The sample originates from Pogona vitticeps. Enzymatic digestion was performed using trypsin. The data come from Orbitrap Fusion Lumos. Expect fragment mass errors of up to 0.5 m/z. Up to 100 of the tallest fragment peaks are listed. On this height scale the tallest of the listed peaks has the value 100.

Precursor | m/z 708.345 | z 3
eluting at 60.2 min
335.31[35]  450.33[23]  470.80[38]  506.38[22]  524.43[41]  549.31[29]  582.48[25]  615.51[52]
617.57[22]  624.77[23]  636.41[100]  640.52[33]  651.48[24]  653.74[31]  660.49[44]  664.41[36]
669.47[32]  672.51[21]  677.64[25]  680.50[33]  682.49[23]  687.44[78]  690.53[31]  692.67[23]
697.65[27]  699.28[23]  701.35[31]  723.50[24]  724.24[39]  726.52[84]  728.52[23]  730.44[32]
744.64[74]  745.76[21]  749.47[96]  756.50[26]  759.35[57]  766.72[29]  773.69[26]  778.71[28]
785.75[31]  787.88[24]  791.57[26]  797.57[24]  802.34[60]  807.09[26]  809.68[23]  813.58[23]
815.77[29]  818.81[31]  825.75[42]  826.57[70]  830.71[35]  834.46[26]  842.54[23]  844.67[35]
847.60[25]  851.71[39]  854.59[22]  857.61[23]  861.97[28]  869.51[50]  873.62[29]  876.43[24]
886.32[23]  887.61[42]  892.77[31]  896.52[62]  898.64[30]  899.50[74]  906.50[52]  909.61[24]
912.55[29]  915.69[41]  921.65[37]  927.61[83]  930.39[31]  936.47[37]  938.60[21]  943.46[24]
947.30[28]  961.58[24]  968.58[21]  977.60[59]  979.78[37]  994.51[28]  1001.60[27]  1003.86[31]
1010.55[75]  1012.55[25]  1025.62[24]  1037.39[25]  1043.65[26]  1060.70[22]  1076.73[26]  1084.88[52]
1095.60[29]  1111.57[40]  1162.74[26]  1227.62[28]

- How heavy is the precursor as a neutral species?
  2122.013 Da, the result of (m/z minus 1.00728) times 3.

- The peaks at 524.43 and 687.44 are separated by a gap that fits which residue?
  The residue mass of tyrosine (Y) is 163.06, which matches the gap of 163.01.

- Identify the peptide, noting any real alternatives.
  SHTVVYPDITNFLSVDC(cam)R
Confidence in the match: 0.99

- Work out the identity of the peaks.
  y5+ at 636.41; y6+ at 749.47; b6+ at 687.44; y8+ at 1010.55; b13++ at 744.64; b8+ or y15++ at 899.50; y7+ at 896.52; b5+ at 524.43; y9+ at 1111.57; y2+ at 335.31; b6-H2O+ at 669.47; y4+ at 549.31; b10-H2O+ at 1095.60; b11+ at 1227.62; a7+ at 756.50; b9+ at 1012.55; y3+ or b8++ at 450.33; b5-H2O+ at 506.38

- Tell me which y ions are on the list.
  y2, y4, y5, y6, y7, y8 and y9.

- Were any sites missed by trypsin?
  No.

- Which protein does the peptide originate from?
  Brefeldin A-inhibited guanine nucleotide-exchange protein 3 isoform X1 (ARFGEF3, A0A6J0SGV5), residues 563 to 580.

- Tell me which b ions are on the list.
  b5, b6, b9, b11 and b13.